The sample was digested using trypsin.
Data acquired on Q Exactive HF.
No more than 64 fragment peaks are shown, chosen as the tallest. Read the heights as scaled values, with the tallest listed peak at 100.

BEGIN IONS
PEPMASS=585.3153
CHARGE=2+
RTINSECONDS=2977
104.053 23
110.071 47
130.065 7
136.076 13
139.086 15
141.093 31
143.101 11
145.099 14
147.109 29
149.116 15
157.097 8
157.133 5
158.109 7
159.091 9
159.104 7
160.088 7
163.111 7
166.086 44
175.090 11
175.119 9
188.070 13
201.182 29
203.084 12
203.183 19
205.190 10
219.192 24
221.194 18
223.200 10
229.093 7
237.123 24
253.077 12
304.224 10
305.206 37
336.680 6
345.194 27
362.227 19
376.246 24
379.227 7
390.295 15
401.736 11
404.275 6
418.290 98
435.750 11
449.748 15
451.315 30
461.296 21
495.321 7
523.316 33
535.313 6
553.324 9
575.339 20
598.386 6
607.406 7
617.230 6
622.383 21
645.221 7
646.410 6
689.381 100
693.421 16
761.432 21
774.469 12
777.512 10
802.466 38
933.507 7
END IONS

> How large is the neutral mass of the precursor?
From (m/z − 1.00728) × 2 we get 1168.616 Da.

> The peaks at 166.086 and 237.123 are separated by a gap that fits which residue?
It works out to 71.037, which fits alanine (A) (residue mass 71.037).

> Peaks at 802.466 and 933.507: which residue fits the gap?
The match is methionine (M): gap 131.041, residue mass 131.040.

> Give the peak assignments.
689.381 b4, 166.086 y1, 802.466 b5, 237.123 y2, 104.053 Imm-M, 461.296 b2, 575.339 b3, 362.227 b1, 774.469 a5, 933.507 b6

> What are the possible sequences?
(itraq8)-GVNNIMAF [high, 99%]

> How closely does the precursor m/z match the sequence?
Computed m/z 585.3181, giving -4.9 ppm error.

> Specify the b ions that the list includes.
b1, b2, b3, b4, b5 and b6.

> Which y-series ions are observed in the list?
y1 and y2.

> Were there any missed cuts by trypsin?
Count: 0.